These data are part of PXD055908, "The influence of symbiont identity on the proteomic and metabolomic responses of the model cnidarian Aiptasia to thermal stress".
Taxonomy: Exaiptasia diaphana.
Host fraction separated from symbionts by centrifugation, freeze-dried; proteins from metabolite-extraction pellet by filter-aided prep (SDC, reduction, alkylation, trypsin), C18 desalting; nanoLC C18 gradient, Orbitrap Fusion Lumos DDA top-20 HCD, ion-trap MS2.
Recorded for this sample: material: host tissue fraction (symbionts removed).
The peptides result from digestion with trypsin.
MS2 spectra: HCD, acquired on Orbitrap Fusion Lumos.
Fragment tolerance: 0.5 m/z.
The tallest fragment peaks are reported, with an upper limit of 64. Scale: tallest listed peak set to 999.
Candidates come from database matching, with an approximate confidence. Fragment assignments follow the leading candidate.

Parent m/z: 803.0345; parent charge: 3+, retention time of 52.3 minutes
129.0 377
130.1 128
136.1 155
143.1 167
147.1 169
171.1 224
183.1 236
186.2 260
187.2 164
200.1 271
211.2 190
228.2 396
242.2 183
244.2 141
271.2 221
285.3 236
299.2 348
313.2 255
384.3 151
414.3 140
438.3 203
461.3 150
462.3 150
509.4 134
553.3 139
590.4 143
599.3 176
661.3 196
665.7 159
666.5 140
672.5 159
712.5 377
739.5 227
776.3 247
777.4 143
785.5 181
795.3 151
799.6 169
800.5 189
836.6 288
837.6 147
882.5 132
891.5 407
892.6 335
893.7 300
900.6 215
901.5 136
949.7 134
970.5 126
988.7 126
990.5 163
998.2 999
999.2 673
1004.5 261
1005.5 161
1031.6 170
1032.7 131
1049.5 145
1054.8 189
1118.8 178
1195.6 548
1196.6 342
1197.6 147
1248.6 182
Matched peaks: 147.1 = y1, 461.3 = y4, 590.4 = y5, 661.3 = y6, 776.3 = y7, 891.5 = y8, 1004.5 = y9, 1248.6 = y11, 186.2 = b1, 299.2 = b2, 414.3 = b3, 599.3 = b5, 712.5 = b6, 799.6 = b7, 1031.6 = b9, 882.5 = b8-H2O, 271.2 = a2, 900.6 = b16-H2O²⁺ or b8, 777.4 = y7 isotope, 1005.5 = y9 isotope, 1032.7 = b9 isotope
First choice: [Carbamidomethyl]-KLDGQISTMQDELDDAENEAK, 0.80; other, 0.20
Precursor neutral mass: 2406.082 Da